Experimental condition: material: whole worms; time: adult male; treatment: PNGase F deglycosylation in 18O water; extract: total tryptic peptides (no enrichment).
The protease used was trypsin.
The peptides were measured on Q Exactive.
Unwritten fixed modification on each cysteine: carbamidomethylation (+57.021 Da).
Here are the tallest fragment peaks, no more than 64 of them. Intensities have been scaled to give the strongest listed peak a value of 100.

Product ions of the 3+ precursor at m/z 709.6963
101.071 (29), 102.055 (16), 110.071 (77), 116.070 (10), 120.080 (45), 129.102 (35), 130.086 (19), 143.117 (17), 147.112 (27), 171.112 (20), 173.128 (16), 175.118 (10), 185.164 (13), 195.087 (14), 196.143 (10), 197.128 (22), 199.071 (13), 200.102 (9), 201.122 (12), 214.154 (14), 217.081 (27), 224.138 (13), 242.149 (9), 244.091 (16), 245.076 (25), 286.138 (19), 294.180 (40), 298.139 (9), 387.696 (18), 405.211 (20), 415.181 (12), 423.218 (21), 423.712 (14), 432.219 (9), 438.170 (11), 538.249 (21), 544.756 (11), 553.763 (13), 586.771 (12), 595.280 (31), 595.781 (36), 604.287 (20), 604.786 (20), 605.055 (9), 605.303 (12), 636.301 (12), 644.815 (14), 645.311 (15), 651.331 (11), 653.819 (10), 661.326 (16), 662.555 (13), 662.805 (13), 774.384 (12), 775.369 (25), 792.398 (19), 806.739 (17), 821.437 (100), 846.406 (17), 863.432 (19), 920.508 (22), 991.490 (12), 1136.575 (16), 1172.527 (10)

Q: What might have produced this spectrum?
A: {"QLIHGENAQDTVIGIDEFK": "very strong"}

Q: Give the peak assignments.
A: y7 at 821.437 | immonium H at 110.071 | immonium F at 120.080 | y2 at 294.180 | b11-18^2+ M+1 at 595.781 | y1-18 at 129.102 | b11-18^2+ at 595.280 | a1 at 101.071 | y1 at 147.112 | internal-DT at 217.081 | b7-17 at 775.369 | internal-DE at 245.076 | y8 at 920.508 | y3 at 423.218 | y4 at 538.249 | internal-IG at 171.112 | y3-18 at 405.211 | b11^2+ M+1 at 604.786 | b11^2+ at 604.287 | b7 at 792.398 | b8 at 863.432 | y1-17 at 130.086 | internal-GID at 286.138 | b7-18^2+ at 387.696 | b8-17 at 846.406 | internal-IG-28 at 143.117 | y10 at 1136.575 | internal-TV-28 at 173.128 | b6-17 at 661.326 | internal-EN at 244.091 | immonium E at 102.055 | b12-17^2+ at 645.311 | internal-HG at 195.087 | b8-17^2+ at 423.712 | a2 at 214.154 | b12-18^2+ at 644.815 | b10^2+ at 553.763 | b2-18 at 224.138 | internal-DT-18 at 199.071 | b7-18 at 774.384 | internal-GIDE at 415.181 | internal-TV at 201.122 | b9 at 991.490 | b10-18^2+ at 544.756 | y5 at 651.331 | internal-HGEN at 438.170 | b12^2+ at 653.819 | internal-AQ at 200.102 | b2 at 242.149 | b8^2+ at 432.219

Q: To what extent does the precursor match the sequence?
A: The mass error is +1.3 ppm, as the calculated m/z is 709.6954.